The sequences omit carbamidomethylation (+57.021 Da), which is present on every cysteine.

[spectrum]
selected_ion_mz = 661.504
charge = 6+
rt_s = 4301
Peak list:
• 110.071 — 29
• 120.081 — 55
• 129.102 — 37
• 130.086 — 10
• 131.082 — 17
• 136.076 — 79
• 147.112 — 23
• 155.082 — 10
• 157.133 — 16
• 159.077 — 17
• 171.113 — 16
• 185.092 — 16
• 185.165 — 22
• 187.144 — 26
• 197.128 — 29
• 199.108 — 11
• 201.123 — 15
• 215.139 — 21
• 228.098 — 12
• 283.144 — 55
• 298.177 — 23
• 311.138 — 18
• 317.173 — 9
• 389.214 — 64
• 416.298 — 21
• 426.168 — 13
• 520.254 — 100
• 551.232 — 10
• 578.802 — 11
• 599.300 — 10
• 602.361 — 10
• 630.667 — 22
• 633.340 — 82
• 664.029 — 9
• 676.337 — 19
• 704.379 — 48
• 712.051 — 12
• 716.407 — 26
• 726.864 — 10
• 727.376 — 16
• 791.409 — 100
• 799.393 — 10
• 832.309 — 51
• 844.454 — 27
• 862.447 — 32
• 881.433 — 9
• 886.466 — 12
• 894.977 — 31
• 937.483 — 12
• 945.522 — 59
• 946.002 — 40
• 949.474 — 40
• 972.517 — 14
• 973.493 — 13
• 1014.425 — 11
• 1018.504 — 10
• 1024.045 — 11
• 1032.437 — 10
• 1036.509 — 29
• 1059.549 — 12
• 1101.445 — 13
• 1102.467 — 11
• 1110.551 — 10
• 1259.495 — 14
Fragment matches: 147.112 [y1], 416.298 [y3], 602.361 [y5], 716.407 [y6], 844.454 [y14++], 894.977 [y15++], 630.667 [y16+++], 215.139 [b2], 129.102 [y1-H2O], 130.086 [y1-NH3], 886.466 [y15-NH3++], 197.128 [b2-H2O], 298.177 [b3-H2O], 187.144 [a2], 110.071 [Imm-H], 120.081 [Imm-F], 136.076 [Imm-Y]
Proposed peptide: LTTPTYGDLNHLVSATM(ox)SGVTTCLRFPGQLNADLRK
Confidence in the match: toss-up, 60%
Measured neutral mass: 3962.980 Da
Probably co-isolated: YFDSFGDLSSASAIMGNAK (3+, m/z 660.97): 311.138 [b2], 389.214 [y4], 426.168 [b3], 520.254 [y5], 633.340 [y6], 704.379 [y7], 791.409 [y8], 832.309 [b7], 862.447 [y9], 949.474 [y10], 1032.437 [b9], 1036.509 [y11]

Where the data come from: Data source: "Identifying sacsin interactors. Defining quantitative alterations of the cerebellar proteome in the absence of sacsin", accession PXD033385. Organisms in this study: Homo sapiens and Mus musculus. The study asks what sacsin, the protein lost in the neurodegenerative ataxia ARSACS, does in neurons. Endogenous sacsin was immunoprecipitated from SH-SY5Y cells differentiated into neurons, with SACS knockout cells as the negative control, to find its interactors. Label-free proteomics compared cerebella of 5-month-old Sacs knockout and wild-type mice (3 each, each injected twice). Recorded for this sample: strain: C57BL/6; material: cerebellum; genotype: wild type; extract: whole tissue lysate (8 M urea); method: Orbitrap Exploris 480. Digestion: trypsin. Ion dissociation was performed by HCD.